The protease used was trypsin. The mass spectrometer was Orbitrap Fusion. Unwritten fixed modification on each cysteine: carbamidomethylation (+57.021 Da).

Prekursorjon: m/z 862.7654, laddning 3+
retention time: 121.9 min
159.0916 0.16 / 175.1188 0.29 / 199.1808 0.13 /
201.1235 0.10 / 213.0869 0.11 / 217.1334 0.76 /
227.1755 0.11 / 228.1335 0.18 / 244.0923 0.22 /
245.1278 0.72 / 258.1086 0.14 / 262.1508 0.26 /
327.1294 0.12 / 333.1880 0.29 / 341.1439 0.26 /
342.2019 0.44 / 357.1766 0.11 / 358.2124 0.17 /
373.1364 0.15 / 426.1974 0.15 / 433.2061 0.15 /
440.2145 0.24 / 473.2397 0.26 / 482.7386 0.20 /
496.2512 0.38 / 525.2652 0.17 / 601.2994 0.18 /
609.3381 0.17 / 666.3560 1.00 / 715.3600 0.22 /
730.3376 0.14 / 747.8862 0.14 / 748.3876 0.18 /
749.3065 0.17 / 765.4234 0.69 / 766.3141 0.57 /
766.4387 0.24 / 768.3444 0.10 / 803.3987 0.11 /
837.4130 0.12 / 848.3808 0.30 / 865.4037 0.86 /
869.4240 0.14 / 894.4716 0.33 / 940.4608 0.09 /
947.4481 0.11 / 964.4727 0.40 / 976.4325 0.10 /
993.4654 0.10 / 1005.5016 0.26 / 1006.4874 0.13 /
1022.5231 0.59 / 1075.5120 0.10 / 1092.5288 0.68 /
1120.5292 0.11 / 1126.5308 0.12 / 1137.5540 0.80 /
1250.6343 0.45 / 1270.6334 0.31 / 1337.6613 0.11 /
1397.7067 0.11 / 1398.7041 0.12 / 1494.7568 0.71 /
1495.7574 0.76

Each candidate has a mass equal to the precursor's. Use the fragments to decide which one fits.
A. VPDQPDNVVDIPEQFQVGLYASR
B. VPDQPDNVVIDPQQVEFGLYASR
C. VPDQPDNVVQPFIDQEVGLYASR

C
b and y ions with a match: 10 for A, 9 for B and 18 for C.

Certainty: very high
Explained peaks: {"175.1188": "y1", "213.0869": "PD internal", "217.1334": "PF-CO internal", "228.1335": "VQ internal", "244.0923": "DQ internal", "245.1278": "PF internal", "258.1086": "QE internal", "262.1508": "y2", "327.1294": "PDN internal", "333.1880": "y3", "341.1439": "PDQ internal", "357.1766": "IDQ internal", "358.2124": "PFI internal", "373.1364": "DQE internal", "426.1974": "PDNV internal", "440.2145": "b4", "473.2397": "PFID internal", "496.2512": "y4", "525.2652": "PDNVV internal", "601.2994": "PFIDQ internal", "609.3381": "y5", "666.3560": "y6", "730.3376": "PFIDQE internal", "747.8862": "y13^2+", "748.3876": "y13^2+ isotope", "749.3065": "b7-NH3", "765.4234": "y7", "803.3987": "y14-NH3^2+", "837.4130": "a8", "848.3808": "b8-NH3", "865.4037": "b8", "894.4716": "y8", "947.4481": "b9-NH3", "964.4727": "b9", "1005.5016": "y9-NH3", "1022.5231": "y9", "1075.5120": "b10-NH3", "1092.5288": "b10", "1120.5292": "y10-NH3", "1137.5540": "y10", "1250.6343": "y11", "1397.7067": "y12", "1398.7041": "y12 isotope", "1494.7568": "y13", "1495.7574": "y13 isotope"}